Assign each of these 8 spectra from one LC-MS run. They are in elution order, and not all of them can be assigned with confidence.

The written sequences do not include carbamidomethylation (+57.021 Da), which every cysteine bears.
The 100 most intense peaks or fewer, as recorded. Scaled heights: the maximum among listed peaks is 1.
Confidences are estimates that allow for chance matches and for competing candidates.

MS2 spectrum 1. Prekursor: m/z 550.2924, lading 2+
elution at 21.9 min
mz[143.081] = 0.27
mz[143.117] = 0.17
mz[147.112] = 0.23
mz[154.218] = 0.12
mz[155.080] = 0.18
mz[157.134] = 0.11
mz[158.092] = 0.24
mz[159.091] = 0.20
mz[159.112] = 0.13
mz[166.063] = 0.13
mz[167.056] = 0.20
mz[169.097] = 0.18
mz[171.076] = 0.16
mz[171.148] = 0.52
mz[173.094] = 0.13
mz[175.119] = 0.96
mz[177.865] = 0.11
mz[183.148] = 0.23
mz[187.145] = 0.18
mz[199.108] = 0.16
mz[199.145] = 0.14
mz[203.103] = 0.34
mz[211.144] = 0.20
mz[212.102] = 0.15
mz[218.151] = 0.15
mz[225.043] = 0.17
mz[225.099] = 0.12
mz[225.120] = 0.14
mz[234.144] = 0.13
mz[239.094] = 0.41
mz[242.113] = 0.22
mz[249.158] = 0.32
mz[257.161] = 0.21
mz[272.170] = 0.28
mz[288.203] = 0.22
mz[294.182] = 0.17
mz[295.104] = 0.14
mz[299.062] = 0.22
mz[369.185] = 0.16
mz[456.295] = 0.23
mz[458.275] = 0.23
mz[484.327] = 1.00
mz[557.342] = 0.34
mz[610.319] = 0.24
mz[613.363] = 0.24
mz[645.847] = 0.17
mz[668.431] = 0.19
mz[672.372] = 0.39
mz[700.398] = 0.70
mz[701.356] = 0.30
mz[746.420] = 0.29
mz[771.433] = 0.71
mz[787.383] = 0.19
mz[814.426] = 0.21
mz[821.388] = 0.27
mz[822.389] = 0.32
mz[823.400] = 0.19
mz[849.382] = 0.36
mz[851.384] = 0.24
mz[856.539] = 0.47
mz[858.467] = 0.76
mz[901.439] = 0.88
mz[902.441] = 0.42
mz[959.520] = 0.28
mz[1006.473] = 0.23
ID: no reliable match

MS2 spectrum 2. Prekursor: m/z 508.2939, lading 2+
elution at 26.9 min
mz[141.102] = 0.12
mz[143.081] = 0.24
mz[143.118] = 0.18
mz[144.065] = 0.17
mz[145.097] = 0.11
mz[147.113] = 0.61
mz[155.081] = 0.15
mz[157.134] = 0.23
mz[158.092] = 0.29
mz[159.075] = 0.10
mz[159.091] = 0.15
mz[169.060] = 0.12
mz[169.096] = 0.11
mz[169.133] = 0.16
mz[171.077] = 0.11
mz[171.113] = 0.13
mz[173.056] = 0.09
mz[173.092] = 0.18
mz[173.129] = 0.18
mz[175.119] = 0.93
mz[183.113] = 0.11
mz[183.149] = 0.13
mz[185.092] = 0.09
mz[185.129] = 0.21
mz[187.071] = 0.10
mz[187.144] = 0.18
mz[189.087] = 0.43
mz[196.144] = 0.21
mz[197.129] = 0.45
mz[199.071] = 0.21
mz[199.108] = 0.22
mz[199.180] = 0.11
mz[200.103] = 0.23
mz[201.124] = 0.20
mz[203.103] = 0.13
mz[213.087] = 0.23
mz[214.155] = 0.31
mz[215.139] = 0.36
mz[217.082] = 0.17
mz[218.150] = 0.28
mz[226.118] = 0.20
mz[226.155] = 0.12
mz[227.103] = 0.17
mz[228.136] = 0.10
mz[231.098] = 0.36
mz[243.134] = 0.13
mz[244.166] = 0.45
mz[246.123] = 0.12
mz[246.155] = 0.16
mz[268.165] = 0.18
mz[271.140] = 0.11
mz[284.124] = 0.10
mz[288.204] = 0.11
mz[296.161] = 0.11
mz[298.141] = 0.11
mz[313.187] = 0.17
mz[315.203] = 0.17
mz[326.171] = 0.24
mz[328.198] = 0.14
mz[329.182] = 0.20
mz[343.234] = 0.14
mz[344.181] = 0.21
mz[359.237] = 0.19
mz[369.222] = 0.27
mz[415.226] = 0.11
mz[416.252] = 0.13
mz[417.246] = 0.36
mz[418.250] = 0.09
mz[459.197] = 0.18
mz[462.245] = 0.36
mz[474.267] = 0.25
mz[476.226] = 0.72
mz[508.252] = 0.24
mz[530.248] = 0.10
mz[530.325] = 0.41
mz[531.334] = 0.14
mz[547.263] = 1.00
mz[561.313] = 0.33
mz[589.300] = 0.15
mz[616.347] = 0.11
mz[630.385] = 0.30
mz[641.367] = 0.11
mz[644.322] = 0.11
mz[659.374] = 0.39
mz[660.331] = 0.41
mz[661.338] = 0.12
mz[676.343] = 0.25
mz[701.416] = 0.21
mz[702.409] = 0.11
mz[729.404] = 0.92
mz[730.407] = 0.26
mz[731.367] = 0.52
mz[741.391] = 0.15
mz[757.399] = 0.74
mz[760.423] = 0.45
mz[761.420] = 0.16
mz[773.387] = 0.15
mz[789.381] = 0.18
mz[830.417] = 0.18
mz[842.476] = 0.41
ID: AALTEIAQAK
Posterior probability: 90%
Close rivals: none found
Ion assignments: b2 at 143.081 | y1 at 147.113 | y2-NH3 at 201.124 | y2 at 218.150 | y3-H2O at 328.198 | y3-NH3 at 329.182 | y4 at 417.246 | y4 isotope at 418.250 | y5 at 530.325 | y6-H2O at 641.367 | y6 at 659.374 | y7 at 760.423 | y7 isotope at 761.420
Another precursor seems to contribute: DTVATITAPK, 2+, precursor 508.78. Ions: b2 at 217.082 | y2 at 244.166 | y3 at 315.203 | y4 at 416.252 | y6 at 630.385 | y7 at 701.416

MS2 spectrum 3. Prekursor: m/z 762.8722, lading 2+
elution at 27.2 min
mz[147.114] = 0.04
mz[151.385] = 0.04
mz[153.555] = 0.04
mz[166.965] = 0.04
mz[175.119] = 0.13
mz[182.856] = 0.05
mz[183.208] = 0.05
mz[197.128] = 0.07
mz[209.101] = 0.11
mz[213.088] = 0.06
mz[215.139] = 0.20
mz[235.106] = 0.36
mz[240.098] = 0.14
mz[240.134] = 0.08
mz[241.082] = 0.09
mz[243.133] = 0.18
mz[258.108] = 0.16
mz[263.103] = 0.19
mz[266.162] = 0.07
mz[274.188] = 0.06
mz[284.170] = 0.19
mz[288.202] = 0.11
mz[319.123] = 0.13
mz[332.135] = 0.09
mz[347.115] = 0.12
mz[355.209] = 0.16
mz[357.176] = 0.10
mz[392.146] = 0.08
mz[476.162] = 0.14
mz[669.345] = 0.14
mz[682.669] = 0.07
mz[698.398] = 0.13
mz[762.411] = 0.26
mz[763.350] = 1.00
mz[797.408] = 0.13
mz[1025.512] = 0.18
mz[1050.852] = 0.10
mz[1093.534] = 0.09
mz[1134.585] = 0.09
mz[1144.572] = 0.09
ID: IEQELDQWQAHK
Posterior probability: 90%
Close rivals: none found
Ion assignments: y1 at 147.114 | a2 at 215.139 | b2 at 243.133 | y2-H2O at 266.162 | y2 at 284.170 | y3 at 355.209 | internal LDQ at 357.176 | y5 at 669.345 | y6 at 797.408 | y8 at 1025.512

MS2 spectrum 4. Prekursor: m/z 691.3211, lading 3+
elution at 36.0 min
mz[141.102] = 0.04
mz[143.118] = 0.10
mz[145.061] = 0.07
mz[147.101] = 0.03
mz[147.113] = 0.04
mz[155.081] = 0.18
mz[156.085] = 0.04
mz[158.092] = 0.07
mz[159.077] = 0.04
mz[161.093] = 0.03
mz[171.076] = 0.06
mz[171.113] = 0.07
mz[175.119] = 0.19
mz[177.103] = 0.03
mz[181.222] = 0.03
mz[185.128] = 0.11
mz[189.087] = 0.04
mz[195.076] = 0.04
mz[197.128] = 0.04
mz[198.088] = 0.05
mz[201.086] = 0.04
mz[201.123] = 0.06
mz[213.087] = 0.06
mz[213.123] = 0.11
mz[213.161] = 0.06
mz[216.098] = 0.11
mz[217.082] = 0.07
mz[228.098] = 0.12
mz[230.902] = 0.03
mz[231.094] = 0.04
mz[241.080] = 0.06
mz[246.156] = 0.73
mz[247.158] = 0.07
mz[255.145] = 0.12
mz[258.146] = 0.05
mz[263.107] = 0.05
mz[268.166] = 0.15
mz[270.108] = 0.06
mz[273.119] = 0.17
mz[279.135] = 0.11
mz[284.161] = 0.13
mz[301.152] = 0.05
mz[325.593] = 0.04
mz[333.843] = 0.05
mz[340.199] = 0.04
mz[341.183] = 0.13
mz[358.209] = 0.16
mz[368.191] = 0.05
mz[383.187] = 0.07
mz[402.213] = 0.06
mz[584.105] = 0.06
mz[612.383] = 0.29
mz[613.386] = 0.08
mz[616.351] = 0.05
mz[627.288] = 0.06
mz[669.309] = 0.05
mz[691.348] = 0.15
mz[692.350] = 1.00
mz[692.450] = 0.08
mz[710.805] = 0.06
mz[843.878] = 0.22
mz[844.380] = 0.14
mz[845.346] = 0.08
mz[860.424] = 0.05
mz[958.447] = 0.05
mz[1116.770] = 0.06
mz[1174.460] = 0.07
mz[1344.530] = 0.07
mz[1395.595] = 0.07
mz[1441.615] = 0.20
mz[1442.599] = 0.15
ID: SGAGLPGLAEEDDEDRVDAR
Posterior probability: 90%
Close rivals: none found
Ion assignments: b2 at 145.061 | y1-NH3 at 158.092 | y1 at 175.119 | b3-H2O at 198.088 | b3 at 216.098 | y2 at 246.156 | y2 isotope at 247.158 | internal GLP at 268.166 | b4 at 273.119 | b5-H2O at 368.191 | y5 at 616.351 | y15 2+ at 843.878 | y15 2+ isotope at 844.380 | y7 at 860.424

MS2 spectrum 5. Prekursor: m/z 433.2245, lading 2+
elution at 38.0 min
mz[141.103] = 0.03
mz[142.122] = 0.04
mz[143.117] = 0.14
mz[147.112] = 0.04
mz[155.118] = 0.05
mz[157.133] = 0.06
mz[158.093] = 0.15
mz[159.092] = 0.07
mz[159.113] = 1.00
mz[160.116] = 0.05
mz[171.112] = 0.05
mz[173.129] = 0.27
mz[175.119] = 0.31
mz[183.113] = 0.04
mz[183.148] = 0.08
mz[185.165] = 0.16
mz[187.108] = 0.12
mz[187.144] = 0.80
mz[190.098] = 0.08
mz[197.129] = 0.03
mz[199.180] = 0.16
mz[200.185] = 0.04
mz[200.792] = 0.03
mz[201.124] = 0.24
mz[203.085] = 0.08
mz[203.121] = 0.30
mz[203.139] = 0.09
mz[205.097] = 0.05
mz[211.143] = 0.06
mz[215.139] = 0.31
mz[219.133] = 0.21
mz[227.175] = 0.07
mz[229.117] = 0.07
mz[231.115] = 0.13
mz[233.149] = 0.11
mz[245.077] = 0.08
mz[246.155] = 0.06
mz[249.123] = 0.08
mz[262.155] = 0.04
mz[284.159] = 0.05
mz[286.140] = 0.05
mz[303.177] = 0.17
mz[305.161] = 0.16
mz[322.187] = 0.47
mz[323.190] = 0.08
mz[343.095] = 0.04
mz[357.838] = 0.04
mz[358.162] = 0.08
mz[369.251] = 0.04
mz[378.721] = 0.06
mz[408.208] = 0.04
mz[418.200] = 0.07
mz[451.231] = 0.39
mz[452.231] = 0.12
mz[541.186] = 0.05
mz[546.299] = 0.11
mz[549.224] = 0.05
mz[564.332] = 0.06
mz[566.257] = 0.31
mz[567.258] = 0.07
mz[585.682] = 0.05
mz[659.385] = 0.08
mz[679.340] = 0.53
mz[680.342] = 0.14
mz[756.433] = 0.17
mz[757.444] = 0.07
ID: SVIDEFR
Posterior probability: 85%
Close rivals: none found
Ion assignments: y1-NH3 at 158.093 | a2 at 159.113 | a2 isotope at 160.116 | y1 at 175.119 | b2 at 187.108 | internal ID-CO at 201.124 | internal ID at 229.117 | internal DE at 245.077 | y2-NH3 at 305.161 | y2 at 322.187 | y2 isotope at 323.190 | internal IDE at 358.162 | y3 at 451.231 | y3 isotope at 452.231 | y4 at 566.257 | y4 isotope at 567.258 | y5 at 679.340 | y5 isotope at 680.342

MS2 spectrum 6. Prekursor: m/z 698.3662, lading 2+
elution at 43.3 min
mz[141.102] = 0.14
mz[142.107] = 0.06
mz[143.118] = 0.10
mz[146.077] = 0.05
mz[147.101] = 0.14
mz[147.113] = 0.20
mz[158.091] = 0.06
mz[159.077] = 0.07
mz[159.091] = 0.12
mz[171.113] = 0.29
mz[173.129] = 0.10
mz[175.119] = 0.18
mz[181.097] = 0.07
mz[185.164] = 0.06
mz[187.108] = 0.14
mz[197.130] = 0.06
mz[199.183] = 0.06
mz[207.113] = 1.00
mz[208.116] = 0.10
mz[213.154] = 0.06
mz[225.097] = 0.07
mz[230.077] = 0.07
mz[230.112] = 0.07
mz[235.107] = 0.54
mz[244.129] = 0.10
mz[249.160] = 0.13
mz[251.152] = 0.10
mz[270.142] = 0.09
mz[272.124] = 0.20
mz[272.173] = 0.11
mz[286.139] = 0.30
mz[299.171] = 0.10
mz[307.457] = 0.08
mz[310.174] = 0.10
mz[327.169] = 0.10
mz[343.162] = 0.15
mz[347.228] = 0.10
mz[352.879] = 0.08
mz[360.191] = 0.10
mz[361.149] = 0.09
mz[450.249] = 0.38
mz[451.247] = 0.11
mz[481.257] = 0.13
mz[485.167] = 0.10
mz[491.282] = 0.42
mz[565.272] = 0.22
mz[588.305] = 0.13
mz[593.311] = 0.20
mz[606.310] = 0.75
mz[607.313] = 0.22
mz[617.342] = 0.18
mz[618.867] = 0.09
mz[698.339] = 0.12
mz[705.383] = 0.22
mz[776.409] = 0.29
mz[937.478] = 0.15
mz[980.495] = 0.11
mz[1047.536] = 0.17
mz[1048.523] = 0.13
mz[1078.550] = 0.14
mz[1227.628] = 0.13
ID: no peptide assigned

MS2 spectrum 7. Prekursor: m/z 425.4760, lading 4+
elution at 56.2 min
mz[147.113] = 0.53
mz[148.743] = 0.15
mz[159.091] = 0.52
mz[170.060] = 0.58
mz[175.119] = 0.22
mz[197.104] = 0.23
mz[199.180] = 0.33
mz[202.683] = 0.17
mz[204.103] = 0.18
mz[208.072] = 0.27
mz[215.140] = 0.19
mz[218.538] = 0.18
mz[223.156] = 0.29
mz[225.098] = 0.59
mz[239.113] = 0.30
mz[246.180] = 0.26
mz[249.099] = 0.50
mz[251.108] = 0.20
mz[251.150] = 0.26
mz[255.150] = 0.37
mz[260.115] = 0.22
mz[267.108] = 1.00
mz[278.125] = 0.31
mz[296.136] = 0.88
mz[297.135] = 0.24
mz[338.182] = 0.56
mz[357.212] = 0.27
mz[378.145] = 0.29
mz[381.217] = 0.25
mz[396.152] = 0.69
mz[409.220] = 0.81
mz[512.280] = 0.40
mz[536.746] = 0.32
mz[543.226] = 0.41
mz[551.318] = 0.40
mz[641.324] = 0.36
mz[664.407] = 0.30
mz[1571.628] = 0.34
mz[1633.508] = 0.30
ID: IASHLIEFFEHEVK
Posterior probability: 90%
Close rivals: none found
Ion assignments: y1 at 147.113 | y2 at 246.180 | y3-H2O at 357.212 | b4 at 409.220 | y4 at 512.280 | y5 at 641.324

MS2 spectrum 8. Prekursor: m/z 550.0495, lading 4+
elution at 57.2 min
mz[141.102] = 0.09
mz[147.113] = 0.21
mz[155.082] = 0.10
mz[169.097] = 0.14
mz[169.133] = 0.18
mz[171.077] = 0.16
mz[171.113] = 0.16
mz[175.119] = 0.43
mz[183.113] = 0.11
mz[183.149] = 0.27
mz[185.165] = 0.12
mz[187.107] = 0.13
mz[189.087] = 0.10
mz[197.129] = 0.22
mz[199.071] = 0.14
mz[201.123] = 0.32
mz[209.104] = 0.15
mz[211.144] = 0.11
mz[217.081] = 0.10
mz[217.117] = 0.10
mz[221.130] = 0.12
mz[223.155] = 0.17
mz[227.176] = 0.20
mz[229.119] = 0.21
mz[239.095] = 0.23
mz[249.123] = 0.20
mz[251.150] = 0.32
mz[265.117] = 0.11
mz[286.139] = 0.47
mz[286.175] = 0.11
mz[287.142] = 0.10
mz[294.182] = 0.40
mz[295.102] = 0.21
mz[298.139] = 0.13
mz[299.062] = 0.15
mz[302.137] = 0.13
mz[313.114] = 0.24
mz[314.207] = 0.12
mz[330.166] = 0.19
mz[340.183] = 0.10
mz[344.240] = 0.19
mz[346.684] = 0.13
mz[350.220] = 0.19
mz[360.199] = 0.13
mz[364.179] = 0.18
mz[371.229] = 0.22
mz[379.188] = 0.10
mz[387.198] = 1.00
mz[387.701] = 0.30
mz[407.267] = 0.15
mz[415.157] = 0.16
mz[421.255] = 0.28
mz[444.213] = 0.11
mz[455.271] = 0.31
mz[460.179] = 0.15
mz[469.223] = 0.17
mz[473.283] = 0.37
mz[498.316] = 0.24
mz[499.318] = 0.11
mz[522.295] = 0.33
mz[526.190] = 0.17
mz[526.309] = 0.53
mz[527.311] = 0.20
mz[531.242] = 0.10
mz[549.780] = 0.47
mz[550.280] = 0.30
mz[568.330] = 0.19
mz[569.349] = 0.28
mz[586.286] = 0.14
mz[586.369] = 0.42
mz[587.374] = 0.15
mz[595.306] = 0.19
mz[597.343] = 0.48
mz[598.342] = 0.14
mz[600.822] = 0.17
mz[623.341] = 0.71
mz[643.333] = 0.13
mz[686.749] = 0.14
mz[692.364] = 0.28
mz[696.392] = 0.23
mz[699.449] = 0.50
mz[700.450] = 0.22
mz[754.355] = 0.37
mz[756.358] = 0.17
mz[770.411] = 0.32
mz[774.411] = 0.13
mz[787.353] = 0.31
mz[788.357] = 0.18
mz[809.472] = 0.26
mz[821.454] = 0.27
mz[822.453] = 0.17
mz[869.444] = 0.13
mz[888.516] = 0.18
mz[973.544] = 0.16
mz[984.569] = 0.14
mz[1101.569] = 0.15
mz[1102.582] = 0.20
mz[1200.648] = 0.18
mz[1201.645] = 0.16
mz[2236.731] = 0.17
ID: RGIQAAVDSVVEYLQQHKR
Posterior probability: 95%
Close rivals: none found
Ion assignments: y1 at 175.119 | y5-NH3 2+ at 340.183 | b4 at 455.271 | a5 at 498.316 | a5 isotope at 499.318 | b5 at 526.309 | b5 isotope at 527.311 | y4 at 568.330 | a6 at 569.349 | b6 at 597.343 | b6 isotope at 598.342 | y9 2+ at 600.822 | y5 at 696.392 | y6 at 809.472 | y8 at 1101.569 | y9 at 1200.648 | y9 isotope at 1201.645

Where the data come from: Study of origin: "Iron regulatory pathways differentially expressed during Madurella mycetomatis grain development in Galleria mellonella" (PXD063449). Biological source: Madurella mycetomatis. Experimental condition: strain: MM55; material: mycelia; treatment: iron limitation; time: 7 days; medium: iron-deplete yeast nitrogen base with glucose and glutamine, pH 6.5; extract: SDS lysate, FASP tryptic digest. Protease used: trypsin. MS instrument: Q Exactive | fragmentation: HCD.